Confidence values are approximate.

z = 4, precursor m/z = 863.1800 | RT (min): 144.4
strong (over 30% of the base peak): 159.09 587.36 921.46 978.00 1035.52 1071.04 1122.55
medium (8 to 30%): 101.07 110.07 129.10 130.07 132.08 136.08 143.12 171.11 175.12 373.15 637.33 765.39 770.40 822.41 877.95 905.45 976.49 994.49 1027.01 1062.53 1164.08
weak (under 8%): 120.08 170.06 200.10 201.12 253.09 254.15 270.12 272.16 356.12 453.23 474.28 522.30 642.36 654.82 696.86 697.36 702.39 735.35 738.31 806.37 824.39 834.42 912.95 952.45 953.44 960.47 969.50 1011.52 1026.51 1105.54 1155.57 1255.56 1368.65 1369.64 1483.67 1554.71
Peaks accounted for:
m/z 159.09: immonium W
m/z 587.36: y5
m/z 1035.52: y17++
m/z 921.46: y15++
m/z 1071.04: y18++
m/z 978.00: y16++
m/z 1122.55: b11
m/z 143.12: a2
m/z 877.95: y14++
m/z 1164.08: y19++
m/z 905.45: b9-H2O
m/z 994.49: b10
m/z 175.12: y1
m/z 110.07: immonium H
m/z 101.07: immonium Q
m/z 1027.01: y17-NH3++
m/z 765.39: b7
m/z 770.40: y12++
m/z 136.08: immonium Y
m/z 171.11: b2
m/z 822.41: b8
m/z 637.33: b6
m/z 373.15: int. WAD
m/z 1062.53: y18-NH3++
m/z 200.10: int. AQ
m/z 834.42: y13++
m/z 474.28: y4
m/z 702.39: y6
m/z 201.12: int. VT
m/z 120.08: immonium F
m/z 654.82: b12++
m/z 912.95: y15-NH3++
m/z 960.47: y8
m/z 522.30: b5
m/z 272.16: b3
m/z 969.50: y16-NH3++
m/z 453.23: b9-H2O++
m/z 697.36: y11++ isotope
m/z 253.09: int. HD
m/z 254.15: b3-H2O
m/z 1155.57: y19-NH3++
m/z 696.86: y11++
m/z 1026.51: y17-H2O++
m/z 1105.54: b11-NH3
Proposed peptides:
#1 AVTLHDQGTAQWADLSSQFYLREEDIGKNR at M+1: fairly high, 90%
Modifications: none
Formula: C150H230N44O50
Bond coverage: 21 of 29
Order not fixed by the main ion series: A1-V2, L4-H5, T9-A10, Y20-R22, G27-N29

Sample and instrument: Material from Homo sapiens was analysed. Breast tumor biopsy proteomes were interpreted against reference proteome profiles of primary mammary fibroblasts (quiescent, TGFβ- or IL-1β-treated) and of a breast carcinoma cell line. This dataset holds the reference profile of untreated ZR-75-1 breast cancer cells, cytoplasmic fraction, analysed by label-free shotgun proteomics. Sample details: strain: ZR-75-1; material: cultured breast cancer cells; health: breast carcinoma cell line; method: label-free LC-MS/MS, Q Exactive. Protease for the digest: trypsin. Fragmented by HCD.